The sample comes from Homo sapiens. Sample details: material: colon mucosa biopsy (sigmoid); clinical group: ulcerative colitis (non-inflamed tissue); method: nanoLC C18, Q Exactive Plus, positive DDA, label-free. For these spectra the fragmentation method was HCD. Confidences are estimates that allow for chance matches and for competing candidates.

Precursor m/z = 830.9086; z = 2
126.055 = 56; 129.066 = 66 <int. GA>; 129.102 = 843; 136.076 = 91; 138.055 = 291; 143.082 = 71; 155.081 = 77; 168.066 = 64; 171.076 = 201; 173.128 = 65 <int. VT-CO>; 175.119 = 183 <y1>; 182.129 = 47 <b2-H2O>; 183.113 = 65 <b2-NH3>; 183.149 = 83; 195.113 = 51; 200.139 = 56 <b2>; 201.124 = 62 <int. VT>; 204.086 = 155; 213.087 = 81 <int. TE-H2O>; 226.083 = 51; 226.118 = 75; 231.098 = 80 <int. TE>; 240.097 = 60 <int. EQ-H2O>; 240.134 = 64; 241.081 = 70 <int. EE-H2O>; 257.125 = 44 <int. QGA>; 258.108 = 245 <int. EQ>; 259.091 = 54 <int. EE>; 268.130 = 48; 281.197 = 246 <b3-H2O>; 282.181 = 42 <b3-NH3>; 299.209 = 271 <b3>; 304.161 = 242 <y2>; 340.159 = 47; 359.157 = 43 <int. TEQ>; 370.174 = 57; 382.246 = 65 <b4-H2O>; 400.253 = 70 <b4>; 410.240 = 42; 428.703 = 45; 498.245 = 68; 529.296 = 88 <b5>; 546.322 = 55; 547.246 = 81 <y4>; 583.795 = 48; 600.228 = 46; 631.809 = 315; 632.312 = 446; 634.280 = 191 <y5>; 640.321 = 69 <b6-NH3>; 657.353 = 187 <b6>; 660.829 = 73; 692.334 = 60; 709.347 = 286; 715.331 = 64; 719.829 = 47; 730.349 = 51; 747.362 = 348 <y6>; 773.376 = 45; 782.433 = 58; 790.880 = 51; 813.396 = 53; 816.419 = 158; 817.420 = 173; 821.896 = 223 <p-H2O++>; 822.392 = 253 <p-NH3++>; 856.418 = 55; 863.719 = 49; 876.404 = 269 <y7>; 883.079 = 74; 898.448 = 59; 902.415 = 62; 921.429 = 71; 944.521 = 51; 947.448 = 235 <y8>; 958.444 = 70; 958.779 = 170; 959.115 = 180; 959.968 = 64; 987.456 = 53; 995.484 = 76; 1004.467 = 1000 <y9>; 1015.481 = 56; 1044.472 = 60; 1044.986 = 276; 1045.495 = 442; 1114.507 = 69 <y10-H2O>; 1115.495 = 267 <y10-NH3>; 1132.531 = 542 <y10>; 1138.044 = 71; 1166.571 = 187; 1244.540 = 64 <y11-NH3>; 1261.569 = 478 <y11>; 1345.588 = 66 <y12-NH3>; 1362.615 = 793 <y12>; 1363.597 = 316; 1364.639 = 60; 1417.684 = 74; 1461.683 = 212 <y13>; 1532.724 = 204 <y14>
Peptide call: KAVTEQGAELSNEER
Chance of being right: 99%
Close rivals: none
Mods: none; Precursor error: -2.3 ppm; Share of listed intensity explained: 52%; Cleavages seen: 13 of 14; Measured neutral mass: 1659.803 Da